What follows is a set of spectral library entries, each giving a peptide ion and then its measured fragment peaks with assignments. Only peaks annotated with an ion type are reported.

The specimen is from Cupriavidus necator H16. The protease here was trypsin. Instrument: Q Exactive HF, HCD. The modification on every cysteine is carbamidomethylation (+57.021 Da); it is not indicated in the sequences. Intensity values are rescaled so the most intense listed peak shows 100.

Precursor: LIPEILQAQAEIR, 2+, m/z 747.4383
<peaks>
- 175.119 (16) <y1>
- 199.108 (31) <int. PE-CO>
- 199.181 (43) <a2>
- 227.103 (100) <int. PE>
- 227.175 (13) <b2>
- 288.203 (20) <y2>
- 340.187 (66) <int. IPE>
- 417.245 (5) <y3>
- 425.277 (9) <a4>
- 453.271 (20) <b4>
- 488.283 (12) <y4>
- 581.330 (11) <int. PEILQ>
- 616.342 (20) <y5>
- 625.351 (4) <y11-H2O^2>
- 625.844 (11) <y11-NH3^2>
- 634.354 (85) <y11^2>
- 652.369 (5) <int. PEILQA>
- 687.379 (51) <y6>
- 798.414 (7) <y7-NH3>
- 815.437 (62) <y7>
- 928.521 (68) <y8>
- 1041.606 (45) <y9>
- 1170.649 (15) <y10>
- 1267.701 (55) <y11>
</peaks>
Confidence in the match: very strong

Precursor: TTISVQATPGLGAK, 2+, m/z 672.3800
<peaks>
- 101.071 (5) <imm Q>
- 129.102 (18) <y1-H2O>
- 130.086 (18) <y1-NH3>
- 143.118 (8) <int. GL-CO>
- 147.113 (16) <y1>
- 159.113 (7) <int. SV-CO>
- 171.113 (6) <int. GL>
- 175.108 (22) <a2>
- 185.092 (28) <b2-H2O>
- 187.108 (7) <int. SV>
- 187.144 (7) <int. TI-CO>
- 201.124 (12) <y2-NH3>
- 203.103 (52) <b2>
- 215.139 (5) <int. TI>
- 228.135 (7) <int. VQ>
- 275.171 (15) <y3>
- 298.176 (43) <b3-H2O>
- 315.166 (6) <int. SVQ>
- 316.187 (7) <b3>
- 385.208 (35) <b4-H2O>
- 396.224 (6) <int. PGLGA>
- 403.219 (15) <b4>
- 412.734 (6) <y9-H2O^2>
- 445.277 (5) <y5>
- 484.277 (9) <b5-H2O>
- 542.330 (100) <y6>
- 643.378 (38) <y7>
- 696.408 (5) <y8-H2O>
- 714.415 (52) <y8>
- 824.462 (10) <y9-H2O>
- 825.449 (36) <y9-NH3>
- 842.474 (70) <y9>
- 941.542 (32) <y10>
- 1010.562 (6) <y11-H2O>
- 1011.555 (8) <y11-NH3>
- 1028.574 (78) <y11>
- 1141.658 (12) <y12>
</peaks>
Confidence in the match: very strong

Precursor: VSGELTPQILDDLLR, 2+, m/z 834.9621
<peaks>
- 175.119 (8) <y1>
- 187.071 (3) <int. GE>
- 187.108 (4) <b2>
- 197.129 (5) <int. LT-H2O>
- 215.139 (3) <int. LT>
- 226.119 (6) <b3-H2O>
- 243.134 (5) <int. EL>
- 274.104 (13) <int. SGE>
- 300.156 (6) <int. GEL>
- 345.177 (4) <a4>
- 373.172 (9) <b4>
- 387.188 (9) <int. SGEL>
- 401.287 (4) <y3>
- 441.235 (3) <int. ELTP>
- 516.315 (6) <y4>
- 541.815 (9) <y9^2>
- 569.294 (8) <b6-H2O>
- 587.305 (4) <b6>
- 592.340 (3) <y10^2>
- 631.342 (3) <y5>
- 744.426 (9) <y6>
- 825.958 (3) <p-H2O^2>
- 857.510 (6) <y7>
- 907.496 (3) <b9-H2O>
- 985.567 (3) <y8>
- 1082.622 (100) <y9>
- 1183.670 (26) <y10>
- 1296.754 (10) <y11>
</peaks>
Confidence in the match: very strong

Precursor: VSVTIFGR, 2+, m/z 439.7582
<peaks>
- 72.081 (100) <imm V>
- 74.061 (3) <imm T>
- 86.097 (73) <imm L/I>
- 112.087 (2) <imm R-NH3>
- 120.081 (16) <imm F>
- 158.093 (3) <y1-NH3>
- 159.113 (18) <a2>
- 169.097 (3) <b2-H2O>
- 173.129 (3) <int. VT-CO>
- 175.119 (13) <y1>
- 187.108 (16) <b2>
- 187.144 (3) <int. TI-CO>
- 197.129 (6) <int. TI-H2O>
- 201.124 (6) <int. VT>
- 215.139 (8) <int. TI>
- 232.141 (3) <y2>
- 268.166 (7) <b3-H2O>
- 288.156 (2) <int. SVT>
- 362.182 (3) <y3-NH3>
- 379.209 (12) <y3>
- 492.293 (13) <y4>
- 593.341 (29) <y5>
- 692.410 (10) <y6>
- 779.442 (6) <y7>
</peaks>
Confidence in the match: very strong